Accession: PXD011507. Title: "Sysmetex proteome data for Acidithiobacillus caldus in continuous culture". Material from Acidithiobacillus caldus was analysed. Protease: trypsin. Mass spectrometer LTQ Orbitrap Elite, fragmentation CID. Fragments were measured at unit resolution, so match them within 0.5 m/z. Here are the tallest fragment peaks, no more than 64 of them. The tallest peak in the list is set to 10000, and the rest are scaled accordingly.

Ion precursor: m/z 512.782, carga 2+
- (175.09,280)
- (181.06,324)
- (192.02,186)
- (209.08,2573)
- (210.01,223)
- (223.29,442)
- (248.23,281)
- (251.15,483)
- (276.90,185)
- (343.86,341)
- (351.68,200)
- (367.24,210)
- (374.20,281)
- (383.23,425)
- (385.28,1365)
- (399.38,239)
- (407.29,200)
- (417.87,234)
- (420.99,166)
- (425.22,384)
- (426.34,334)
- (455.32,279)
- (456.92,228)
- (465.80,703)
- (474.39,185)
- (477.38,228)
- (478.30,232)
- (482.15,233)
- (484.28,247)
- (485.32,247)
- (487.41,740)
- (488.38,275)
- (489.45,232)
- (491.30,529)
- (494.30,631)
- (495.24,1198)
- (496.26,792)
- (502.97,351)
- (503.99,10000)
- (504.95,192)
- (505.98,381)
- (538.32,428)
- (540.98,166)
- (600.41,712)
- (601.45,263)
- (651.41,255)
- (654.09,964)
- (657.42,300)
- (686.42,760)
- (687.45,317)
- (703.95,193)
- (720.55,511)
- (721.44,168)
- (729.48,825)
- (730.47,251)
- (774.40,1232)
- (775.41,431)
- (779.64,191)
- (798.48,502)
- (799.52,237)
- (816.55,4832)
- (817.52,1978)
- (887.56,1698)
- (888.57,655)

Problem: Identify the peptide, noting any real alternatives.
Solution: {"HASEILQAR": 0.99}

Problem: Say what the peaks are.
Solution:
175.09: y1
181.06: a2
209.08: b2
374.20: y3
407.29: b4-H2O
425.22: b4
487.41: y4
488.38: y4 M+1
503.99: prec-H2O++
538.32: b5
600.41: y5
601.45: y5 M+1
651.41: b6
729.48: y6
730.47: y6 M+1
798.48: y7-H2O
816.55: y7
817.52: y7 M+1
887.56: y8
888.57: y8 M+1

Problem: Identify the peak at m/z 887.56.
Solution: m/z 887.56: y8, the last 8 residues (ASEILQAR), charge 1+.

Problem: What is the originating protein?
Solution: Phage shock protein A (BAE27_15625, A0A1E7YIJ3), residues 6 to 14.

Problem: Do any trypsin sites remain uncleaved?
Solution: None present.

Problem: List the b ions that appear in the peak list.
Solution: b2, b4, b5 and b6.